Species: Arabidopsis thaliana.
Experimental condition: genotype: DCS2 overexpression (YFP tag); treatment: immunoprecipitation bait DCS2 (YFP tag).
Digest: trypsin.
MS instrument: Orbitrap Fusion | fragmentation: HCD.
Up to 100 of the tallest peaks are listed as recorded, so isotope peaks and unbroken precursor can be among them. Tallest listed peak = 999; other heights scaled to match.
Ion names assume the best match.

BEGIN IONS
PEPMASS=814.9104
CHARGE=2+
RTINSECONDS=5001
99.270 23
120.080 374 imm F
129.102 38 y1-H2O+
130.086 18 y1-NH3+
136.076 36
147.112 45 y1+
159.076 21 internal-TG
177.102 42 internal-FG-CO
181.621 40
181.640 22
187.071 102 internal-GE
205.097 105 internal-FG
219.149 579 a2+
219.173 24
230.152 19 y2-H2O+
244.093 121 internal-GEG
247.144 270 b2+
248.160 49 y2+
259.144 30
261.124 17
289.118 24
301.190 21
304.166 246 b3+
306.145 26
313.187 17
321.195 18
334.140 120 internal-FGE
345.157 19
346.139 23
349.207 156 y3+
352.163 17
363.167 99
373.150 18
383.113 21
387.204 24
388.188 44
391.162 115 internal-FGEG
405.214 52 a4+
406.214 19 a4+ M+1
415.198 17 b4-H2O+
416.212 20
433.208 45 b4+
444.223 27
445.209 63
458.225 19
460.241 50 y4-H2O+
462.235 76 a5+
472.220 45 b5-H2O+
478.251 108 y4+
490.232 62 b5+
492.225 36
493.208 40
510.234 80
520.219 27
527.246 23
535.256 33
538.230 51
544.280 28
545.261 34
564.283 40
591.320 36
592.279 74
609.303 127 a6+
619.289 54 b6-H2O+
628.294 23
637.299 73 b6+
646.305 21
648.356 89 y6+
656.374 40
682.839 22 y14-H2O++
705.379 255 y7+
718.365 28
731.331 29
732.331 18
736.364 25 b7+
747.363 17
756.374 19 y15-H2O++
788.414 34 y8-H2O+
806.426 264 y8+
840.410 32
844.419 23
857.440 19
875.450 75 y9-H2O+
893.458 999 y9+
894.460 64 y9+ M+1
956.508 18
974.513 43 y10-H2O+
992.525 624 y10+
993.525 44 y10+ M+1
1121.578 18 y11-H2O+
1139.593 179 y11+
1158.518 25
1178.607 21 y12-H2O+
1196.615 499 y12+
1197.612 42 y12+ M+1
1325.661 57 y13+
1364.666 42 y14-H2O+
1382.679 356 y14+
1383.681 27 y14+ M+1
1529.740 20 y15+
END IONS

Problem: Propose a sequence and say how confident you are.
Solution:
1. VFGEGFVSTGGLETTK (99%)

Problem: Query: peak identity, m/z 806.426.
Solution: At m/z 806.426: y8+, corresponding to the last 8 residues (TGGLETTK), charge 1+.

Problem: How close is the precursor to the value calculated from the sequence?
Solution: The m/z should be 814.9120 in theory, so the error is -1.9 ppm.